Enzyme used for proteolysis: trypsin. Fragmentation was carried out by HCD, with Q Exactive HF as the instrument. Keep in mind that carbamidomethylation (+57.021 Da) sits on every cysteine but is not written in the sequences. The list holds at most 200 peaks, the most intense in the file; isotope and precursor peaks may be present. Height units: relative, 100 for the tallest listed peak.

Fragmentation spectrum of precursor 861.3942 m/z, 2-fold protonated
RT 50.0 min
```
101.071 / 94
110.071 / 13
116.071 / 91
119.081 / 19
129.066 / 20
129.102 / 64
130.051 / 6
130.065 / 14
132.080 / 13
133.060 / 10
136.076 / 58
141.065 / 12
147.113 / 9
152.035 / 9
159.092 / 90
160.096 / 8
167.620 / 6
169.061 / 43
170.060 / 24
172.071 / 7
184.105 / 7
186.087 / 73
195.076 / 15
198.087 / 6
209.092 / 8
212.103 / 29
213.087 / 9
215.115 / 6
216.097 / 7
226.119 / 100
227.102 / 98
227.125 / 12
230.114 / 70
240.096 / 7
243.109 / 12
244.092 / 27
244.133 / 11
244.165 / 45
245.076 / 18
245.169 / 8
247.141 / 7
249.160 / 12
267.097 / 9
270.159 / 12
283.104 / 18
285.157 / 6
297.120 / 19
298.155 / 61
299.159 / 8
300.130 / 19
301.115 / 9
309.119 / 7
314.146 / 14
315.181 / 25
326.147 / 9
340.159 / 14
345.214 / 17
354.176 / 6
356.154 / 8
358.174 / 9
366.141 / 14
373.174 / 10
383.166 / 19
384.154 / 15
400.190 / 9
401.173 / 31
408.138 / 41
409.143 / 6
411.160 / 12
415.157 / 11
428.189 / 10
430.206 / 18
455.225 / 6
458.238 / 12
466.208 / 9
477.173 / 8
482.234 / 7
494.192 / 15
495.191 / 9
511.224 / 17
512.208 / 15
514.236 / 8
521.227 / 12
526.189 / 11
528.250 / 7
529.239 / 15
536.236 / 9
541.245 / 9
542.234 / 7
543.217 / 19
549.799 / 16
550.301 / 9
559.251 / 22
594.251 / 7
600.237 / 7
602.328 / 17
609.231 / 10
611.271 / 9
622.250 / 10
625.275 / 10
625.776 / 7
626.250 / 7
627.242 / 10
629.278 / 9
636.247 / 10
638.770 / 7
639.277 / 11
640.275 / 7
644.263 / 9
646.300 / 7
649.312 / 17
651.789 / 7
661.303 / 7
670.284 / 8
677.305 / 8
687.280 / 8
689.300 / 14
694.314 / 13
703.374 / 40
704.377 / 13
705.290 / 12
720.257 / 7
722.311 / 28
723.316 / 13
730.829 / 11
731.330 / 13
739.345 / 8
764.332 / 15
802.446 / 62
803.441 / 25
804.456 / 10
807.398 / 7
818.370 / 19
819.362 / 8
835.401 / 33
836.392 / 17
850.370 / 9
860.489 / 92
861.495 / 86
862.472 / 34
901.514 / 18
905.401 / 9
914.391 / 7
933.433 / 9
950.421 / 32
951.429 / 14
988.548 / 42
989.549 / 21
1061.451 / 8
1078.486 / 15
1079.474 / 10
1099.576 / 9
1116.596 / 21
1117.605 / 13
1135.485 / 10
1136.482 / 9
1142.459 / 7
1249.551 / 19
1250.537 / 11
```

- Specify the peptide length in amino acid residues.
  14 residues.

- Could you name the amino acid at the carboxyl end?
  Residue: proline (P).

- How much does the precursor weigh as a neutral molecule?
  Taking the proton mass 1.00728 off the m/z and then multiplying by 2 gives 1720.774 Da.

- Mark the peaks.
  116.071: y1 +P, 244.133: y2 +Q, 315.181: b2 +WK, 430.206: b3 +D, 559.251: b4 +E, 722.311: b5 +Y, 835.401: b6 +L, 950.421: b7 +D, 1078.486: b8 +Q, 1135.485: b9 +G, 1249.551: b10 +N, 625.275: b10²⁺, 689.300: b11²⁺ +Q, 226.119: y2-H2O, 227.102: y2-NH3, 455.225: y4-H2O, 298.155: b2-NH3, 541.245: b4-H2O, 542.234: b4-NH3, 705.290: b5-NH3, 818.370: b6-NH3, 1061.451: b8-NH3, 730.829: b12-H2O²⁺, 731.330: b12-NH3²⁺, 694.314: a5, 807.398: a6, 300.130: int QGN, 301.115: int DQG, 340.159: int QTQ-H2O, 358.174: int QTQ, 373.174: int KDE, 408.138: int DEY, 415.157: int DQGN, 428.189: int QGNQ, 536.236: int KDEY, 101.071: immonium Q, 136.076: immonium Y, 159.092: immonium W, 160.096: immonium W+i, 299.159: b2-NH3+i, 409.143: int DEY+i, 625.776: b10²⁺+i, 723.316: b5+i, 951.429: b7+i, 1136.482: b9+i

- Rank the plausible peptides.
  WKDEYLDQGNQTQP
Chance of being right: 99%

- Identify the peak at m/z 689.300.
  Peak at m/z 689.300, assigned b11²⁺: the first 11 residues (WKDEYLDQGNQ), charge 2+.

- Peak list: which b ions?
  b2, b3, b4, b5, b6, b7, b8, b9, b10 and b11.

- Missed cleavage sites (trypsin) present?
  Yes, 1: after K2.